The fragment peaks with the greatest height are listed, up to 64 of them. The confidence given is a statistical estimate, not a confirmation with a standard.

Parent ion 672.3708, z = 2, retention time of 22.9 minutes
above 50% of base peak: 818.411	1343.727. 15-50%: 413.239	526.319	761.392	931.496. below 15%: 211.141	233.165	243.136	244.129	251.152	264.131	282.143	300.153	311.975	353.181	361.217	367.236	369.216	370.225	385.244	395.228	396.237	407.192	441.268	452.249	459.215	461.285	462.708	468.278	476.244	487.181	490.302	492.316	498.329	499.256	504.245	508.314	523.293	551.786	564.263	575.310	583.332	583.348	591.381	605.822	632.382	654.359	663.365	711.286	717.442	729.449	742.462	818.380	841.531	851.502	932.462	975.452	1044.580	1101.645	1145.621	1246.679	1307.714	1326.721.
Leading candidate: PTTLIGWVDSVR
Probability: 0.99
Other possibilities: n/a
Monoisotopic mass: 1342.7245 Da; Matched intensity: 68%; From protein: Aspartate--tRNA(Asp/Asn) ligase (aspS, B2UKU7); Organism: Akkermansia muciniphila; Observed mass: 1342.727 Da; Residues whose order the peaks leave open: S10-R12
Assignments:
m/z 361.22: y3
m/z 476.24: y4
m/z 575.31: y5
m/z 761.39: y6
m/z 818.41: y7
m/z 931.50: y8
m/z 1044.58: y9
m/z 1145.62: y10
m/z 1246.68: y11
m/z 300.15: b3
m/z 413.24: b4
m/z 526.32: b5
m/z 583.35: b6
m/z 459.22: y4-17
m/z 282.14: b3-18
m/z 395.23: b4-18
m/z 508.31: b5-18
m/z 385.24: a4
m/z 498.33: a5
m/z 663.37: precursor-18^2+
m/z 1343.73: precursor

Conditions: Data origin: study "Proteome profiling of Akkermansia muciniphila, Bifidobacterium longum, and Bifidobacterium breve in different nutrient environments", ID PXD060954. The sample was prepared from Akkermansia muciniphila ATCC BAA-835. Conditions of this sample: strain: ATCC BAA-835; treatment: monoculture; medium: BHI base medium; material: cell pellet; time: 24 h. Peptides were produced with trypsin as the protease. Acquisition instrument: timsTOF Pro.